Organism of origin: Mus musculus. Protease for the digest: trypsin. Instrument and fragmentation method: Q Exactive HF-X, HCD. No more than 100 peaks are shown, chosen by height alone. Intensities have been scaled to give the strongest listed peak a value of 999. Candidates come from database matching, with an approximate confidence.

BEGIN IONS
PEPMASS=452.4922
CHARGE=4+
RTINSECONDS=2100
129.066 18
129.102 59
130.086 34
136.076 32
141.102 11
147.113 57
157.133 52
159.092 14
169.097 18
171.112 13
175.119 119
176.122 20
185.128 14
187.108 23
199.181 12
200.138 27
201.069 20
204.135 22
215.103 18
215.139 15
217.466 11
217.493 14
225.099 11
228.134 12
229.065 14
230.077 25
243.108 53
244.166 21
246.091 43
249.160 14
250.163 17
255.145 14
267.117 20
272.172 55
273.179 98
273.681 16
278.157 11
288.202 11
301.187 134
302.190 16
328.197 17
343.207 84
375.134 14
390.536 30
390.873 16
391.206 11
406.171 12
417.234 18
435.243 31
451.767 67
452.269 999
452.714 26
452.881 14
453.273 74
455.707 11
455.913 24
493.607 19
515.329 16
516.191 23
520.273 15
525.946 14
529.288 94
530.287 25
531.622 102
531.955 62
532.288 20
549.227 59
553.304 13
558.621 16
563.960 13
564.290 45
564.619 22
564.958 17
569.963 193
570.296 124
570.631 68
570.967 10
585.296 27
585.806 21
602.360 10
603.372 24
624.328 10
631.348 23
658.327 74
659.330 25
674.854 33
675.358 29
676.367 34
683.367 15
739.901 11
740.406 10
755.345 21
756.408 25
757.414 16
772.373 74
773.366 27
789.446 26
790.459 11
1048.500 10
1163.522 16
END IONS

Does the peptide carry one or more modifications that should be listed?
No, nothing to report.

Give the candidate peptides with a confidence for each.
VDNLTYRTSPDTLRR [0.98]

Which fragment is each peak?
175.119 y1, 273.179 y4 2+, 683.367 y11 2+, 455.913 y11 3+, 739.901 y12 2+, 493.607 y12 3+, 531.622 y13 3+, 569.963 y14 3+, 215.103 b2, 624.328 y10-NH3 2+, 674.854 y11-NH3 2+, 187.108 a2, 136.076 immonium Y, 176.122 y1 iso1, 273.681 y4 2+ iso1, 531.955 y13 3+ iso1, 532.288 y13 3+ iso2, 570.296 y14 3+ iso1, 570.631 y14 3+ iso2, 570.967 y14 3+ iso3, 675.358 y11-NH3 2+ iso1, 740.406 y12 2+ iso1
Probable second peptide in the scan: MNEWAPR (2+), giving 246.091 b2, 272.172 y2, 343.207 y3, 375.134 b3, 529.288 y4, 658.327 y5, 772.373 y6